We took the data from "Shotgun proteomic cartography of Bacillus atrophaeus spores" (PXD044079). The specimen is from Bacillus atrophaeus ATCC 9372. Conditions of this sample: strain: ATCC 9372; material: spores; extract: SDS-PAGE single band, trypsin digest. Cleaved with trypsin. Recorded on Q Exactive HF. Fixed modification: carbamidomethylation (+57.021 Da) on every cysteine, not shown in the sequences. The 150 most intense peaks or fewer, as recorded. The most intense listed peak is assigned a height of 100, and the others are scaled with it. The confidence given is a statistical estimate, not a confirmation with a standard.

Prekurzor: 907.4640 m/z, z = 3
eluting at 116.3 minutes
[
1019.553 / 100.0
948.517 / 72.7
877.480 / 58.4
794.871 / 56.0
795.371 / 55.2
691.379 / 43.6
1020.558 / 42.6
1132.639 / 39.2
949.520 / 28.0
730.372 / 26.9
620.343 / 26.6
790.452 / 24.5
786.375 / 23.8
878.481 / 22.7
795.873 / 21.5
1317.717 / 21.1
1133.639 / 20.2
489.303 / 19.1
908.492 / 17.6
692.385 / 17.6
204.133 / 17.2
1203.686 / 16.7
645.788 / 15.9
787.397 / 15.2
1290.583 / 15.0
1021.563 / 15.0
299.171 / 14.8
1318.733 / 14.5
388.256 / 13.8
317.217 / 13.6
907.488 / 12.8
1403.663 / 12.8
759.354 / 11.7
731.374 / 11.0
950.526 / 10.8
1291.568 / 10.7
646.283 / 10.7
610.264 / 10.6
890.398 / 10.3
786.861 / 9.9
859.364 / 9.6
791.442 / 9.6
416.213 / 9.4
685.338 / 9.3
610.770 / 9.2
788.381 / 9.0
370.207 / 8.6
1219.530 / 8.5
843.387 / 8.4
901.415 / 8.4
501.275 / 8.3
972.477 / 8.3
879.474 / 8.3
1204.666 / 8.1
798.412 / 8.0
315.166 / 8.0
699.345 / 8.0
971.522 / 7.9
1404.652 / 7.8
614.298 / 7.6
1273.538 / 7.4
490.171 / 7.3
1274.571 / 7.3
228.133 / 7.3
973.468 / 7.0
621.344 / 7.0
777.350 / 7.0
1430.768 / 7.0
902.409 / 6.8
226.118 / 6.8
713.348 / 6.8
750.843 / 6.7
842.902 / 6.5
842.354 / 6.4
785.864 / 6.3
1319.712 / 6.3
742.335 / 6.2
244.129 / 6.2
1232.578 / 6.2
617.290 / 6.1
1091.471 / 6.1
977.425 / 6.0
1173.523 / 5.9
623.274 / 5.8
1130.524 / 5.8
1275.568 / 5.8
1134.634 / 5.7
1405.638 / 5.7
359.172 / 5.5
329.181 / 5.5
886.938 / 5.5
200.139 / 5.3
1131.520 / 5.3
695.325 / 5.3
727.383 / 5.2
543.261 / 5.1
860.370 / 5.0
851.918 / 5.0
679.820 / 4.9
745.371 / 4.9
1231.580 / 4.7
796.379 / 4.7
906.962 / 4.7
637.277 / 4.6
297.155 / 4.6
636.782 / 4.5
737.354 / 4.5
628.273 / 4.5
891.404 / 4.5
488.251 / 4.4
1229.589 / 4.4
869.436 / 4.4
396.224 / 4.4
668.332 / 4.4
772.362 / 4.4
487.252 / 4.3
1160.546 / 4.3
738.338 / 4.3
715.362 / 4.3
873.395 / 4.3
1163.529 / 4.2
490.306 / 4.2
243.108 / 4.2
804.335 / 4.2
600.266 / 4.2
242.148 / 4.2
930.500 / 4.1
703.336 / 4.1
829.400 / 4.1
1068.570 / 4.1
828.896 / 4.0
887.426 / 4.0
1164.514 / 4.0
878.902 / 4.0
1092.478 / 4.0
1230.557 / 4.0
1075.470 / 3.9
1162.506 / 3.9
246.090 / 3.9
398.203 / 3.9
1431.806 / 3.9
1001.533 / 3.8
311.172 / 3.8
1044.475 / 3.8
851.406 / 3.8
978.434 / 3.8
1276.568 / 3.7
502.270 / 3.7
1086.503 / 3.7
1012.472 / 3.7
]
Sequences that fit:
- DKATSNICSNQALNALAASVAMTALGK, 0.99
Elemental formula: C112H194N34O40S2 | Precursor error: +2.5 ppm | Matched intensity: 68% | Bond coverage: 23 of 26 | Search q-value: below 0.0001 | Protein match: Probable glycine dehydrogenase (decarboxylating) subunit 1 (gcvPA, A0ABN3ZAU8) | Residues: 322-348 | Taxon: Bacillus atrophaeus | Measured neutral mass: 2719.370 Da
Explained peaks: 1019.553 (y11), 948.517 (y10), 877.480 (y9), 794.871 (b15²⁺), 795.371 (b15²⁺ 13C), 691.379 (y7), 1020.558 (y11 13C), 1132.639 (y12), 949.520 (y10 13C), 730.372 (b7), 620.343 (y6), 790.452 (y8), 878.481 (y9 13C), 795.873 (b15²⁺ 13C2), 1317.717 (y14), 1133.639 (y12 13C), 489.303 (y5), 692.385 (y7 13C), 204.133 (y2), 1203.686 (y13), 645.788 (b12²⁺), 1290.583 (b12), 1021.563 (y11 13C2), 299.171 (int(ALN)), 388.256 (y4), 317.217 (y3), 1403.663 (b13), 759.354 (b14²⁺), 731.374 (b7 13C), 950.526 (y10 13C2), 610.264 (b11²⁺), 890.398 (b8), 416.213 (b4), 610.770 (b11²⁺ 13C), 370.207 (int(ALNA)), 1219.530 (b11), 501.275 (y11-H2O²⁺), 315.166 (b3), 1273.538 (b12-NH3), 490.171 (int(CSNQ)), 228.133 (int(NI)), 621.344 (y6 13C), 226.118 (b2-H2O), 713.348 (b7-NH3), 750.843 (b14-NH3²⁺), 842.902 (b16-NH3²⁺), 785.864 (b15-H2O²⁺), 244.129 (b2), 617.290 (b6), 1091.471 (b10), 977.425 (b9), 1134.634 (y12 13C2), 329.181 (int(AASV)), 886.938 (b17²⁺), 200.139 (int(KA)), 796.379 (b15²⁺ 13C3), 637.277 (b12-NH3²⁺), 297.155 (b3-H2O), 636.782 (b12-H2O²⁺), 891.404 (b8 13C), 490.306 (y5 13C), 243.108 (int(NQ)), 600.266 (b6-NH3), 242.148 (int(ALG)), 930.500 (y10-H2O), 1092.478 (b10 13C), 398.203 (b4-H2O), 1001.533 (y11-H2O), 851.406 (b16²⁺), 978.434 (b9 13C)